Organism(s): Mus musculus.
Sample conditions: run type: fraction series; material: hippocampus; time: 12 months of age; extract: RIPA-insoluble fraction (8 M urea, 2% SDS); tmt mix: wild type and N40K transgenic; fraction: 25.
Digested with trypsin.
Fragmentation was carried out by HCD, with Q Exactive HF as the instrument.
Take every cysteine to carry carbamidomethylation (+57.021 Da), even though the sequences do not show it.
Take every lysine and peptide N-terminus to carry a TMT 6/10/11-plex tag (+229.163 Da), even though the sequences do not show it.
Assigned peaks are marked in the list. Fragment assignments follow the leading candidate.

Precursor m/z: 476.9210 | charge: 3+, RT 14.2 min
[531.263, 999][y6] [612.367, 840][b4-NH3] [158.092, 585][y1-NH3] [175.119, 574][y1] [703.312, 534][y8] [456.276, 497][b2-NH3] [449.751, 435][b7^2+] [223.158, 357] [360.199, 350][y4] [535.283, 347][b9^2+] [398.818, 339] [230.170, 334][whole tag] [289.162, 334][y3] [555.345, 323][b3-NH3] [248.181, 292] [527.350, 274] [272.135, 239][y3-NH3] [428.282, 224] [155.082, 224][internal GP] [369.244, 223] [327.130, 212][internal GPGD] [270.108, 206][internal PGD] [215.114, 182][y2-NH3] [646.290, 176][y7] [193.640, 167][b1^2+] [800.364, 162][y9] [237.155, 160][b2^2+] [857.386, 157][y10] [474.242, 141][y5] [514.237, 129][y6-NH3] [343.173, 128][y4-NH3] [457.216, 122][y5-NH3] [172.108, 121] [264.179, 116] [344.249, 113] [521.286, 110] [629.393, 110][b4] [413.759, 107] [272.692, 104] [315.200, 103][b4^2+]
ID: RSVGPGDGNAGGR [0.99]
Mods: only the fixed ones
Calculated monoisotopic mass: 1427.7432 Da
Precursor mass error: -1.4 ppm
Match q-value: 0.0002
Protein match: Ankyrin repeat domain-containing protein SOWAHC (Sowahc, Q8C0J6)
Position in protein: 210-222
Organism: Mus musculus
Order not fixed by the main ion series: none